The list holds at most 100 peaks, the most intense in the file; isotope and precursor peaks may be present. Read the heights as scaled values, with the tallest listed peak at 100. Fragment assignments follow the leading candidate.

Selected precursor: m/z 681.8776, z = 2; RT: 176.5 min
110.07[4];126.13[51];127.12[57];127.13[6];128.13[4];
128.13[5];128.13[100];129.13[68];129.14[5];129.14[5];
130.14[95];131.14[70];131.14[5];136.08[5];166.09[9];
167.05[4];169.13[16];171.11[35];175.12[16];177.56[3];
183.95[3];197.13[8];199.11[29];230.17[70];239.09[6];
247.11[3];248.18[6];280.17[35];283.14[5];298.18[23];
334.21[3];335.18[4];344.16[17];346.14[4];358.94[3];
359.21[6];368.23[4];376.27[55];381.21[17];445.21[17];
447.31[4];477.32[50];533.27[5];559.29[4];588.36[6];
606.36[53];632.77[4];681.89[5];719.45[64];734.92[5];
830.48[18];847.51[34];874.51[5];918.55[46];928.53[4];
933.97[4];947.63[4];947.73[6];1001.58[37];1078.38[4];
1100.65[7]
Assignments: tag reporter 128.13, tag reporter 130.14, tag reporter 131.14, cleaved tag 230.17, tag reporter 129.13, y4 719.45, tag reporter 127.12, y1 376.27, y3 606.36, tag reporter 126.13, y2 477.32, y6 918.55, y7-CH4SO 1001.58, b3-H2O 280.17, a2 171.11, y5 847.51, b2 199.11, b3 298.18, y5-NH3 830.48, int(PVM[+15.9949]) 344.16, b4 445.21, b4-CH4SO 381.21, int(PV-CO) 169.13, int(PV) 197.13, y8-CH4SO 1100.65, y3-H2O 588.36, tag reporter 127.13, tag reporter 131.14, tag reporter 128.13, tag reporter 129.14, tag reporter 129.14, tag reporter 128.13, int(VM[+15.9949]) 247.11
Putative peptide: TPVM[+15.9949]AQLETK[+229.1629]
Conf.: high, 99%
Other contenders: n/a
Formula: C56[13C]4H104N13[15N]O19S; Precursor mass error: -1.5 ppm; Explained intensity: 89%; Protein: EF-hand domain-containing protein (CHLRE_10g466650v5, A8I1S7); Position in protein: 34-43; Measured neutral mass: 1361.741 Da

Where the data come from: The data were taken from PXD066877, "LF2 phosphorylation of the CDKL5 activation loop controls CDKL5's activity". The sample derives from Chlamydomonas reinhardtii. The sample: method: TMT 6-plex, Q Exactive Plus. Cleavage enzyme: trypsin. Fragment ions were generated by HCD.